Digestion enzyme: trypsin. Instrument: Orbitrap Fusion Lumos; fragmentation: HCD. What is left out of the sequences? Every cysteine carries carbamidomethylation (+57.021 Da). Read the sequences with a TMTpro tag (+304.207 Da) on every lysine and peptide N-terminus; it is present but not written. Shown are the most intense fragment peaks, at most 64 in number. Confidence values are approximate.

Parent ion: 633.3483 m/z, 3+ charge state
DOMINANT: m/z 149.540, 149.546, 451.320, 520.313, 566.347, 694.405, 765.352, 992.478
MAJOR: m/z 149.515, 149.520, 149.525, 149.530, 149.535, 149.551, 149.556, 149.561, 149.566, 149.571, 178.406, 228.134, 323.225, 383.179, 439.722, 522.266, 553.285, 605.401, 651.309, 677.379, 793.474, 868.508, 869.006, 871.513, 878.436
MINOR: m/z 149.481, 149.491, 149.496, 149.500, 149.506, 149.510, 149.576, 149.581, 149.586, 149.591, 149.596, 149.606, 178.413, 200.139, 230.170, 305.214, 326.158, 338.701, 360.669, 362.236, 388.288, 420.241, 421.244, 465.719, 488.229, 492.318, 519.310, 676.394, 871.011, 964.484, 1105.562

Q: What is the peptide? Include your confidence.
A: GCENLNIVQDK, near certain

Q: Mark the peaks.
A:
305.214,intact tag
338.701,y3-H2O++
362.236,b1
451.320,y1
522.266,b2
566.347,y2
651.309,b3
676.394,y3-H2O
677.379,y3-NH3
694.405,y3
765.352,b4
793.474,y4
878.436,b5
964.484,a6
992.478,b6
1105.562,b7

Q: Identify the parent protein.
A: FMR1-interacting protein NUFIP2 (NUFIP2, Q7Z417), residues 233 to 243.

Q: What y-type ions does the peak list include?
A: y1, y2, y3 and y4.

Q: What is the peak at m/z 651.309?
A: mz=651.309; ion=b3; description=the first 3 residues (GCE), charge 1+